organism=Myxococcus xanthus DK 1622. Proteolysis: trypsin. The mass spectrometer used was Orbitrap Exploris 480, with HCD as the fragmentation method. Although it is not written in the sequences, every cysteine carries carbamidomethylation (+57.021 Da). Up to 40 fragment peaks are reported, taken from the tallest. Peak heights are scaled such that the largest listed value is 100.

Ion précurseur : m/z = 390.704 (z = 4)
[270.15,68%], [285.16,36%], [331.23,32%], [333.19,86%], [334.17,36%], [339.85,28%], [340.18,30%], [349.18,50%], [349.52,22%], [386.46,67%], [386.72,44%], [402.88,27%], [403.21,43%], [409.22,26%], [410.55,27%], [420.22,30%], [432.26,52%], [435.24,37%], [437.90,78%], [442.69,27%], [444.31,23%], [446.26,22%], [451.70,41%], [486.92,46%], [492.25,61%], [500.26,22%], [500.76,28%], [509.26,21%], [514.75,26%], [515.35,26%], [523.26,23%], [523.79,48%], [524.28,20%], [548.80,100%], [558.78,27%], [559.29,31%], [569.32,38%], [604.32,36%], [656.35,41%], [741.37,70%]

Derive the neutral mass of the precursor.
Take the m/z, subtract 1.00728, multiply what remains by 4, and you get 1558.787 Da.

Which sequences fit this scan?
TFSQINKGDHVTGR
ID confidence: 99%
Not ruled out: nothing close

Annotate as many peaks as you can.
y5++ (285.16), y3+ (333.19), y4+ (432.26), y8++ (435.24), y12+++ (437.90), y13+++ (486.92), y9++ (492.25), y10++ (548.80), b5-H2O+ (559.29), y5+ (569.32), y11-NH3++ (604.32), y12++ (656.35), y7+ (741.37)

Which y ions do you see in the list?
y3, y4, y5, y7, y8, y9, y10, y12 and y13.

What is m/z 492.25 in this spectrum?
The peak at m/z 492.25 comes from y9++, that is, the last 9 residues (NKGDHVTGR), charge 2+.